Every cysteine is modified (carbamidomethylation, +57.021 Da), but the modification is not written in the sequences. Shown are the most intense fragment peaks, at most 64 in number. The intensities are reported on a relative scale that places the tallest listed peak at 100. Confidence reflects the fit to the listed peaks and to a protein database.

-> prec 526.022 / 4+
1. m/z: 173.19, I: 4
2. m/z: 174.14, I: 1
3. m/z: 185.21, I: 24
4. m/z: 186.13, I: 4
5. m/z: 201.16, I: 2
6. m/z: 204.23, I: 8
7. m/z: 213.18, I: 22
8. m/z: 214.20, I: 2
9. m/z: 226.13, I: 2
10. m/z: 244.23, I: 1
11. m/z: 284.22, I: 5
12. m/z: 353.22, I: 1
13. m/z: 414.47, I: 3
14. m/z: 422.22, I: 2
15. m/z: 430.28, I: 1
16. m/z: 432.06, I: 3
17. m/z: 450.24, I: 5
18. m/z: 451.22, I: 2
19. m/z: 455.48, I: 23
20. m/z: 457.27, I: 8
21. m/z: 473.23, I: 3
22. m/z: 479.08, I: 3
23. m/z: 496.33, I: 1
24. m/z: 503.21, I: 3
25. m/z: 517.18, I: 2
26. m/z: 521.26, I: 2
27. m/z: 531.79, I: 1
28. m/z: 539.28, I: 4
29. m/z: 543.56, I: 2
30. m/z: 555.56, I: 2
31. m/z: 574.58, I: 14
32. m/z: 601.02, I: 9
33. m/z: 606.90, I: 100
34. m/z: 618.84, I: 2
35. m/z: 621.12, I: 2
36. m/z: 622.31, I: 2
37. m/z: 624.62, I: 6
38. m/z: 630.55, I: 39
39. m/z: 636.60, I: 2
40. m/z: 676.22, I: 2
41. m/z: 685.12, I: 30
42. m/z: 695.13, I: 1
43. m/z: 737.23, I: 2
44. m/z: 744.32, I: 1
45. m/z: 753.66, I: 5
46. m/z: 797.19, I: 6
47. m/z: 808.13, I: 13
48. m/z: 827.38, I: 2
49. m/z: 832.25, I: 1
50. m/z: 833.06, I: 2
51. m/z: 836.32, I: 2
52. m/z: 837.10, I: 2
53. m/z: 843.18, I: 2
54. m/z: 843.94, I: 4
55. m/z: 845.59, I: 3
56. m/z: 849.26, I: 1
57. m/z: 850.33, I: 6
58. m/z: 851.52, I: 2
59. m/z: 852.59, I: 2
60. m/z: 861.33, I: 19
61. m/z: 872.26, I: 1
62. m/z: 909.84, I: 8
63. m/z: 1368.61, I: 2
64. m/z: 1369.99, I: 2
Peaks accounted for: y2 +GK at 204.23; y8^2 at 414.47; y12^2 at 636.60; y13 +P at 1368.61; y13^2 at 685.12; y15^2 +SH at 797.19; y16^3 +A at 555.56; y17^2 +G at 861.33; y17^3 at 574.58; y18^2 +P at 909.84; y18^3 at 606.90; y19^3 +A at 630.55; b2 +VL at 213.18; b3 +A at 284.22; a2 at 185.21; y18-18^3 or y18-17^3 at 601.02
Best candidate: VLAPGASHPGEEEGARLPEGK
How sure: 99%
Calculated monoisotopic mass: 2100.0600 Da
Bond coverage: 9 of 20
Taxon: Homo sapiens
Precursor neutral mass: 2100.059 Da
Order not fixed by the main ion series: V1-L2, S7-H8, G10-E13, G14-E19, G20-K21

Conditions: Organisms in this study: Homo sapiens and Human coronavirus OC43. Recorded for this sample: strain: HEK293; material: cells. Digestion of the proteins employed trypsin. Setup: Orbitrap Fusion Lumos, HCD. Fragment tolerance: 0.5 m/z.